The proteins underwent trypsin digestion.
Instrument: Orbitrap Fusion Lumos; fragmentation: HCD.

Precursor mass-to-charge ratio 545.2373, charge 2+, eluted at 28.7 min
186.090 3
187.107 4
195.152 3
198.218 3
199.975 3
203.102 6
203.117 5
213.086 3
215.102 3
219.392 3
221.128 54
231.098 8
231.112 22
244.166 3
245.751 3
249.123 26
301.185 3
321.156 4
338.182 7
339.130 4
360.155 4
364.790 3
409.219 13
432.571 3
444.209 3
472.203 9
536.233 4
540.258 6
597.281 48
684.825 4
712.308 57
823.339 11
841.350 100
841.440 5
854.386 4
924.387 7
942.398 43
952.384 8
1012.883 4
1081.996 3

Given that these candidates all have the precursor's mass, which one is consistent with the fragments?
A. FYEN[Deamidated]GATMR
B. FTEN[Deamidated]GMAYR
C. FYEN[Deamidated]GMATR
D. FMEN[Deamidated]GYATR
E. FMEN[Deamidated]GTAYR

Candidate B. Matched ions (b and y): 1 for A, 8 for B, 1 for C, 1 for D and 3 for E.

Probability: 99%
Ion assignments: {"y7": 841.350, "y6": 712.308, "a2": 221.128, "y5": 597.281, "y8": 942.398, "b2": 249.123, "b2-18": 231.112, "y3": 409.219, "y7-18": 823.339, "int(TE)": 231.098, "y2": 338.182, "y8-18": 924.387, "int(TE-28)": 203.102, "y4": 540.258, "b3-18": 360.155, "precursor-18^2": 536.233, "y2-17": 321.156, "int(TE-18)": 213.086}